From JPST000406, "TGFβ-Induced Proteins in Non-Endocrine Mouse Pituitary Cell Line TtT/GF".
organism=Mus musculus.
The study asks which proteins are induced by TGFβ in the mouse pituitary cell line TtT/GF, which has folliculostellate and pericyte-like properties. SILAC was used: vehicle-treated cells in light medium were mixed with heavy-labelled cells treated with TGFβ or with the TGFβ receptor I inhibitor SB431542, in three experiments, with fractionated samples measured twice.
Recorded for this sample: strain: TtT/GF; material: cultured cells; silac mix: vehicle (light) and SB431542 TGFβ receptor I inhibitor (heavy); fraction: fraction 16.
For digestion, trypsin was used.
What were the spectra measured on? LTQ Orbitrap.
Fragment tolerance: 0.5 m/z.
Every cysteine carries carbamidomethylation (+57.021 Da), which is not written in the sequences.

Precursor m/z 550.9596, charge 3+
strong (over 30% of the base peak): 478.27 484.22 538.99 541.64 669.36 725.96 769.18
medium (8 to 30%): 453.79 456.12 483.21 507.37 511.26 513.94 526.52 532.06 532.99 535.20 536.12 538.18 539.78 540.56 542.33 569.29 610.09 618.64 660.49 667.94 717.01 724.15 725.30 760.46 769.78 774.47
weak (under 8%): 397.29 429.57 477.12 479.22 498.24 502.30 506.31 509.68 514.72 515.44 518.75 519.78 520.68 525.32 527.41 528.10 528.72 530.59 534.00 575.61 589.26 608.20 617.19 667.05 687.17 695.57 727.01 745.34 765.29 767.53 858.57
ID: LSLTQSDISHIGSMR[Label:13C(6)] (99%)
PTMs: a heavy SILAC label on R15; Formula: C62[13C]6H117N21O24S; Calculated monoisotopic mass: 1649.8502 Da; Precursor error: +4.1 ppm; Intensity explained: 41%; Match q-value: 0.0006; Order taken from the database: T4-S6, S9-H10, G12-R15
Peak identities:
453.79 y8^2
456.12 y4
484.22 y13^3
511.26 y9^2
525.32 b5-H2O
532.99 b10-H2O^2
541.64 b10^2
569.29 y5
669.36 y12^2
725.96 y13^2
745.34 b7
769.18 y14^2
858.57 b8